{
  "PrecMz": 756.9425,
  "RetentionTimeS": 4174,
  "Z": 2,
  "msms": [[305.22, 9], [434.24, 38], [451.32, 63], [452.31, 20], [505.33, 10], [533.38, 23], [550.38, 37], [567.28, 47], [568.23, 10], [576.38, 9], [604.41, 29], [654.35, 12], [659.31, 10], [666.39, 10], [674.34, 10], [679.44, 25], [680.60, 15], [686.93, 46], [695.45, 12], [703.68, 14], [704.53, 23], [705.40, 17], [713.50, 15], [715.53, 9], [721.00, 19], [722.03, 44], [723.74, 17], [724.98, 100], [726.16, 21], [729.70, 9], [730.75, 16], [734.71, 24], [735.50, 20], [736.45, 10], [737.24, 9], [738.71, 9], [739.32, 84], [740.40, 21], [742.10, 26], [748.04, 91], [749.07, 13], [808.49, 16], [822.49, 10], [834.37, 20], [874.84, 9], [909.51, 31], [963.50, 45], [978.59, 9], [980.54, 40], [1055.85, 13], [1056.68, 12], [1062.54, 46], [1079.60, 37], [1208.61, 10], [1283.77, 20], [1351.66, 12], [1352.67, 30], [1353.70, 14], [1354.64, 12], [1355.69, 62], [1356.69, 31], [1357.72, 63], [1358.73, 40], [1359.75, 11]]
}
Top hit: [TMTpro]-EVATEEVK[TMTpro]
Posterior probability: 0.99
Alternatives: none close
Calculated monoisotopic mass: 1511.8692 Da | Matched intensity: 35% | Bond coverage: 7 of 7 | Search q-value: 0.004 | Protein match: Alpha-S2-casein (CSN1S2, P02663) | Protein's organism: Bos taurus | Termini: one end was not made by the enzyme
Peaks accounted for: 434.24 b1 | 451.32 y1 | 452.31 y1 13C | 505.33 a2 | 533.38 b2 or y2-NH3 | 550.38 y2 | 576.38 a3 | 604.41 b3 | 679.44 y3 | 748.04 prec-H2O^2 | 808.49 y4 | 834.37 b5 | 909.51 y5 | 963.50 b6 | 980.54 y6 | 1062.54 b7 | 1079.60 y7

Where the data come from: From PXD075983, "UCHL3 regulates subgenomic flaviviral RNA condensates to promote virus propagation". Sampled organism(s): Homo sapiens. The sample: strain: HEK293; material: streptavidin pulldown of cell lysate; extract: biotinylated proteins (BASU proximity labelling, streptavidin enrichment); mixed conditions: ZIKV sfRNA-BoxB or control RNA motif, Zika virus or mock infection. Enzyme: trypsin. Instrument used: Q Exactive HF. Fragmentation used: CID. Fragments were measured at unit resolution, so match them within 0.5 m/z.